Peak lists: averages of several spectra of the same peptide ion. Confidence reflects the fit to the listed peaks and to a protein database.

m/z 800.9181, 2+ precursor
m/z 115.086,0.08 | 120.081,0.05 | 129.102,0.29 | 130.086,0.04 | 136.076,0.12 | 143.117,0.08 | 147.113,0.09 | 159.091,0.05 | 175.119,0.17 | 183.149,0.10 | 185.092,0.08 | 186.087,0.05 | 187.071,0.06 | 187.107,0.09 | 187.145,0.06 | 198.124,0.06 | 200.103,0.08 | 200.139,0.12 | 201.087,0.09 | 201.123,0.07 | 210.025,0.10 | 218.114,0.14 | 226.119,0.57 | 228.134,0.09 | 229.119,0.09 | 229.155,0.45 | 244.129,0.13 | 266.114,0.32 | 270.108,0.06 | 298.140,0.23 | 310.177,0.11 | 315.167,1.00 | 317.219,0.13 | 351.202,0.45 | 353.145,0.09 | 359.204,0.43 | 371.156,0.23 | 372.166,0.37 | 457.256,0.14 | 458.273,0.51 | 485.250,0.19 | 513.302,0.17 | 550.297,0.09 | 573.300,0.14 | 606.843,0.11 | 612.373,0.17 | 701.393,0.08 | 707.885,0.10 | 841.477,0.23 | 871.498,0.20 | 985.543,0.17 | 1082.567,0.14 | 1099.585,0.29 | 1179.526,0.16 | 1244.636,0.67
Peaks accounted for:
458.273  y4+
359.204  y3+
1099.585  y10+
371.156  b4-H2O+
871.498  y8+
985.543  y9+
175.119  y1+
1082.567  y10-NH3+
573.300  y5+
606.843  y11++
707.885  y13++
550.297  y10++
701.393  y6+
270.108  b3-H2O+
187.071  b2+
Proposed peptides:
#1 ADTTLNNGLKDVPSR (0.99)
Monoisotopic mass: 1599.8216 Da | Explained intensity: 27% | Backbone bonds with an ion: 10 of 14 | Source protein: D-xylose-binding periplasmic protein (xylF, P37387) | Protein positions: 289-303 | Species: Escherichia coli

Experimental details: The biological source of the sample is Escherichia coli. Fragmentation used: HCD.